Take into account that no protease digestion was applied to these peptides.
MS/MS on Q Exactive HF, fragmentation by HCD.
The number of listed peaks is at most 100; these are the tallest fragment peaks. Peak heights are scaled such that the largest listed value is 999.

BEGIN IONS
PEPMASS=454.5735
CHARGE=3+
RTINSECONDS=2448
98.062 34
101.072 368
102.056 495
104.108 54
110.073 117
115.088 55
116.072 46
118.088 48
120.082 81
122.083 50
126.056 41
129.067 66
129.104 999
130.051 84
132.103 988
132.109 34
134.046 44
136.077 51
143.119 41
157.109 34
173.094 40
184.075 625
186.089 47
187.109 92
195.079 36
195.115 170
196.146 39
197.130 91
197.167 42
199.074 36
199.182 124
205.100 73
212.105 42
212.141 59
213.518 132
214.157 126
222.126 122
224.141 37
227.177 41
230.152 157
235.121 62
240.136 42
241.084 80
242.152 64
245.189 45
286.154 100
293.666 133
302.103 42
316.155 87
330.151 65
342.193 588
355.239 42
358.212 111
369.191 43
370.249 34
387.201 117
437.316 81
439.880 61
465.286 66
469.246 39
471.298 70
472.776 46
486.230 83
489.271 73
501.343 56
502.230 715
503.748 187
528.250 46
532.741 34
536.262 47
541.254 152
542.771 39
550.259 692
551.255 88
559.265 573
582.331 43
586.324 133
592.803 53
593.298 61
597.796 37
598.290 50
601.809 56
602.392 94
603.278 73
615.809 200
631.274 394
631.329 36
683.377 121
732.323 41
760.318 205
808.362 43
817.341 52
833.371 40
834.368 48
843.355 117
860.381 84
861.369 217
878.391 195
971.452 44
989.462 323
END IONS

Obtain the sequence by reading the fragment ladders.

The precursor's neutral mass is 1360.699 Da, given m/z 454.5735 and charge 3+.

y-ion ladder, read starting at the C-terminus, from H2O plus a proton (19.018):
y1 132.103: +113.085 = L/I
y2 245.189: +113.086 = L/I
y4 501.343: +256.154 = a gap consistent with K + Q
y5 602.392: +101.049 = T
Last y ion to whole peptide (MH+): 759.31 = a stretch that the mass alone does not identify

Reading the b ions from the N-terminus, with a proton (1.007) as the start:
b2 286.154: +285.147 = a gap consistent with E + R, or V + W
b3 387.201: +101.047 = T
b4 502.230: +115.029 = D
b5 631.274: +129.044 = E
b6 760.318: +129.044 = E
b7 861.369: +101.051 = T
b8 989.462: +128.093 = K
Final b -> MH+ less water: 354.23 = a stretch that the mass alone does not identify

Joining the ladders at b 989.462 and y 245.189: 128.06 = Q

So far the sequence reads {285.147}TDEETKQLL, with masses in place of the unread parts. Leu and Ile weigh the same, so both are written L.

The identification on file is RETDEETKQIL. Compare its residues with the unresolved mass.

RE weighs 285.144, for the gap of 285.147.
Whole peptide: calculated 1360.683 Da, measured 1360.699.

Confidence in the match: 0.99
Peak labels: Q immonium 101.072, E immonium 102.056, y1 132.103, y2-18 227.177, y2 245.189, b2 286.154, y3-18 355.239, internal TKQ 358.212, b3-18 369.191, internal KQI 370.249, b3 387.201, internal TKQI 471.298, b8-18^2+ 486.230, y4 501.343, b4 502.230, b9-18^2+ 550.259, b9^2+ 559.265, y5 602.392, a5 603.278, b10^2+ 615.809, b5 631.274, a6 732.323, b6 760.318, a7 833.371, b7-18 843.355, b7 861.369, b8-18 971.452, b8 989.462